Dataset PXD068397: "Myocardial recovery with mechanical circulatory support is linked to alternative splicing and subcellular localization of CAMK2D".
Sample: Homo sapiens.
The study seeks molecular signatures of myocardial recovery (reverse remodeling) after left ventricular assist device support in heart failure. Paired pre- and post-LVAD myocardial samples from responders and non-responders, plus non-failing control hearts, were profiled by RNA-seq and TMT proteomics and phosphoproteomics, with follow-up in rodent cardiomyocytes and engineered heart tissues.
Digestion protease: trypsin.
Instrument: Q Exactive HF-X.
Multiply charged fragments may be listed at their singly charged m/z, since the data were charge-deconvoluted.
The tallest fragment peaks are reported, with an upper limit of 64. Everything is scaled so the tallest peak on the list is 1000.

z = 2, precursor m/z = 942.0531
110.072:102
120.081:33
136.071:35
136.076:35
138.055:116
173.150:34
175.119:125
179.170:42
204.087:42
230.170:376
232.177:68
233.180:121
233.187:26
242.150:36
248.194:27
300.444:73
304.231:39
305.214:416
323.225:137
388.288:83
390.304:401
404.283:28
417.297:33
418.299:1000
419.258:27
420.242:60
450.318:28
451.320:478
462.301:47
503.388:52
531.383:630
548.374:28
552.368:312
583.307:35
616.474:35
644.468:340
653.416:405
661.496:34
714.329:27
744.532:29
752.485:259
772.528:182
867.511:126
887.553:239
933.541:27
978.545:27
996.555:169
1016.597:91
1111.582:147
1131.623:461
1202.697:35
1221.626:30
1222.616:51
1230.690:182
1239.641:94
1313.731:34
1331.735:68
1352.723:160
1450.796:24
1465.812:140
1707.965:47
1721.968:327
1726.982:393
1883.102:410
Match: [TMTpro]-IILQDEDVTTK[TMTpro]
Assignment confidence: 0.99
Molecular formula: C71[13C]14H145N15[15N]4O27
Calculated monoisotopic mass: 1882.0908 Da
Mass error: +0.4 ppm
Explained intensity: 73%
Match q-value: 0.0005
Order taken from the database: none
Peak assignments: y1 = 451.320; y2 = 552.368; y3 = 653.416; y4 = 752.485; y5 = 867.511; y6 = 996.555; y7 = 1111.582; y8 = 1239.641; y9 = 1352.723; y10 = 1465.812; b1 = 418.299; b2 = 531.383; b3 = 644.468; b4 = 772.528; b5 = 887.553; b6 = 1016.597; b7 = 1131.623; b8 = 1230.690; b9 = 1331.735; y6-H2O = 978.545; y8-H2O = 1221.626; y8-NH3 = 1222.616; b9-H2O = 1313.731; a1 = 390.304; a2 = 503.388; a3 = 616.474; a4 = 744.532; a8 = 1202.697; p-NH3++ = 933.541; p = 1883.102; internal LQ = 242.150; whole tag = 305.214